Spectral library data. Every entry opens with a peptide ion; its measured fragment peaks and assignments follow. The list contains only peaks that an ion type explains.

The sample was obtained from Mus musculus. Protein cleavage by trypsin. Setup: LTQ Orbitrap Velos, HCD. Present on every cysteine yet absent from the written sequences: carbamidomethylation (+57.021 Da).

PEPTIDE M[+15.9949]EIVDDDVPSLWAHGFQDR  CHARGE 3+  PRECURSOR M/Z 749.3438
157.098 ... 6 internal PS-CO
159.092 ... 20 W immonium
167.081 ... 30 internal PS-H2O
169.134 ... 12 internal VP-CO
175.119 ... 38 y1
185.093 ... 40 internal PS
185.164 ... 15 internal IV-CO
197.129 ... 13 internal VP
201.123 ... 8 internal SL
203.066 ... 7 internal DD-CO
209.103 ... 6 internal AH
213.087 ... 17 b2-CH4SO
213.158 ... 8 internal IV
215.103 ... 15 internal VD
215.141 ... 5 internal EI-CO
231.060 ... 26 internal DD
243.135 ... 4 internal EI
249.089 ... 41 a2
259.074 ... 29 b2-H2O
277.084 ... 66 b2
290.147 ... 8 y2
326.170 ... 47 b3-CH4SO
328.185 ... 5 internal IVD
330.128 ... 16 internal VDD
346.088 ... 59 internal DDD
362.175 ... 10 a3
372.158 ... 11 b3-H2O
380.179 ... 12 y6++
390.168 ... 81 b3
395.186 ... 5 internal WAH
413.194 ... 6 internal AHGF
418.204 ... 6 y3
445.155 ... 41 internal VDDD
484.258 ... 7 internal PSLW
555.288 ... 11 internal PSLWA
565.278 ... 16 y4
605.275 ... 5 y5-NH3
622.294 ... 60 y5
657.321 ... 30 y11++
692.349 ... 9 internal PSLWAH
742.327 ... 10 y6-NH3
759.352 ... 60 y6
813.368 ... 5 y7-NH3
830.390 ... 63 y7
999.443 ... 7 y8-NH3
1016.469 ... 52 y8
1129.556 ... 12 y9
1216.587 ... 20 y10
1296.608 ... 11 y11-NH3
1313.625 ... 100 y11
Probability correct: 99%

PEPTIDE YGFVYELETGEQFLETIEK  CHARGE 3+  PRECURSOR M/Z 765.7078
221.091 ... 49 b2
270.107 ... 21 internal ETG-H2O
276.156 ... 69 y2
288.120 ... 24 internal ETG
304.165 ... 24 internal GFV
326.169 ... 67 internal LET-H2O
344.182 ... 59 internal LET
368.158 ... 77 b3
389.239 ... 41 y3
406.195 ... 28 internal YEL
467.228 ... 30 b4
490.289 ... 100 y4
601.316 ... 42 y5-H2O
602.299 ... 40 y5-NH3
619.328 ... 89 y5
732.412 ... 93 y6
759.331 ... 21 b6
879.479 ... 70 y7
990.506 ... 26 y8-NH3
991.505 ... 27 y8-NH3 iso1
Probability correct: 99%

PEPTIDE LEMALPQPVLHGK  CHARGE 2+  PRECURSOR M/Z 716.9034
101.071 ... 12 Q immonium
102.055 ... 12 E immonium
104.053 ... 10 M immonium
110.072 ... 34 H immonium
129.102 ... 60 y1-H2O
130.087 ... 12 y1-NH3
147.113 ... 21 y1
204.136 ... 13 y2
215.139 ... 50 a2
243.134 ... 100 b2
310.212 ... 25 internal PVL
332.127 ... 19 internal EMA
341.194 ... 44 y3
374.172 ... 31 b3
422.238 ... 20 internal PQPV
438.255 ... 8 y8++
454.280 ... 24 y4
650.399 ... 62 y6
761.422 ... 10 y7-NH3
862.446 ... 16 b8-H2O
875.503 ... 55 y8
Probability correct: 99%